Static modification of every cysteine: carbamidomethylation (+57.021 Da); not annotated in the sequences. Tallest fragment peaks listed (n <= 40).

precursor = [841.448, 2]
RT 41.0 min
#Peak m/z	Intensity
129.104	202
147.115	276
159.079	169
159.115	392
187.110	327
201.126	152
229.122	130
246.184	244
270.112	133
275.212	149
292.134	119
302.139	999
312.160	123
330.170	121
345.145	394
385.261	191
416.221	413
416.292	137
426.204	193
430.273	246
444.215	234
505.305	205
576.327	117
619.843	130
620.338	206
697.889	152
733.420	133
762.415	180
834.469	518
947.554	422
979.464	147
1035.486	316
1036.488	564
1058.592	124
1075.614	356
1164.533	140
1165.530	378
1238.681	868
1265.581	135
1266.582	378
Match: ASEGVYQITLDTEKK (confident)
Mods: none; Molecular formula: C73H120N18O27; Matched intensity: 56%; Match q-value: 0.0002; Observed mass: 1680.881 Da
Peak labels:
* 1238.681 = y10
* 834.469 = y7
* 947.554 = y8
* 416.221 = a5
* 345.145 = b4
* 1075.614 = y9
* 147.115 = y1
* 444.215 = b5
* 620.338 = y5
* 505.305 = y4
* 129.104 = y1-H2O
* 426.204 = b5-H2O
* 762.415 = y13 2+
* 159.079 = b2
* 201.126 = internal LD-CO
* 697.889 = y12 2+
* 275.212 = y2
* 733.420 = y6
* 270.112 = b3-H2O
* 619.843 = y10 2+
* 229.122 = internal LD
* 1058.592 = y9-NH3
* 312.160 = internal TLD-H2O
* 330.170 = internal TLD
* 292.134 = internal YQ
Another precursor seems to contribute: SVDLTEGGCNACGIVK (2+), giving b2 187.110, y2 246.184, b3 302.139, y4 416.292, y5 576.327, y10 1035.486, y11 1164.533, y12 1265.581

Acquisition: The sample: material: bacterial cells; medium: meat simulation medium; time: exponential growth phase. Protease used: trypsin. MS2 spectra: HCD, acquired on Q Exactive HF-X.